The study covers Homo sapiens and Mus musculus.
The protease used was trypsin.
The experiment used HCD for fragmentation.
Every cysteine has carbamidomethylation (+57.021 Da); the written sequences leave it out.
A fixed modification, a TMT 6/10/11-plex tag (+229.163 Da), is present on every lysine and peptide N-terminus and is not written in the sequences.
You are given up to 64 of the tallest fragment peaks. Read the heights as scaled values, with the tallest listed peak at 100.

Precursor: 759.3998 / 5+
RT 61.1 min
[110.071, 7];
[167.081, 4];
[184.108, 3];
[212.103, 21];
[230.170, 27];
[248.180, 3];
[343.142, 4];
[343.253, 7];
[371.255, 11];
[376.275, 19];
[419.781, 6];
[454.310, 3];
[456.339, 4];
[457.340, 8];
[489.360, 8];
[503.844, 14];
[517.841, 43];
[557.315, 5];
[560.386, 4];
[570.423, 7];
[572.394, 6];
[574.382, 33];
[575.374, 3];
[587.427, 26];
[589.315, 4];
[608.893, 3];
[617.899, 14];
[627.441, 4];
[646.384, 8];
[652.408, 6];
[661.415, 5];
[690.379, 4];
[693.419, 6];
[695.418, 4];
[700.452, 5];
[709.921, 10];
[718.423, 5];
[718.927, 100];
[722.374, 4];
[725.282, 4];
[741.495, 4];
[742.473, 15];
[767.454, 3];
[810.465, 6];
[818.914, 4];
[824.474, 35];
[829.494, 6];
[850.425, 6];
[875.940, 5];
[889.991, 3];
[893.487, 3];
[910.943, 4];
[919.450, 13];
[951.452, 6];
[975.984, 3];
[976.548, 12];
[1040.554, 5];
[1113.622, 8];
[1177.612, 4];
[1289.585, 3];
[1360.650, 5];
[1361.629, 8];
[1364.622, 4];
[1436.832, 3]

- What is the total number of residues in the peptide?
  28 amino acid residues.

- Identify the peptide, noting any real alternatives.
  1. KPGPPVLSSDPNMLSNEEAGHHFEQM[Oxidation]LK, probability 0.99

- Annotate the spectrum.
  376.275 is y1 | 489.360 is y2 | 893.487 is y5 | 1040.554 is y6 | 1177.612 is y7 | 589.315 is y7++ | 951.452 is y14++ | 587.427 is b1 | 741.495 is b3 | 371.255 is b3++ | 419.781 is b4++ | 517.841 is b6++ | 574.382 is b7++ | 617.899 is b8++ | 661.415 is b9++ | 718.927 is b10++ | 767.454 is b11++ | 824.474 is b12++ | 889.991 is b13++ | 572.394 is y3-CH4SO | 700.452 is y4-CH4SO | 829.494 is y5-CH4SO | 1113.622 is y7-CH4SO | 557.315 is y7-CH4SO++ | 919.450 is y14-CH4SO++ | 608.893 is b8-H2O++ | 652.408 is b9-H2O++ | 709.921 is b10-H2O++ | 184.108 is int. PN-CO | 212.103 is int. PN | 343.142 is int. PNM | 110.071 is H immonium | 230.170 is whole tag

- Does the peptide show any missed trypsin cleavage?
  No.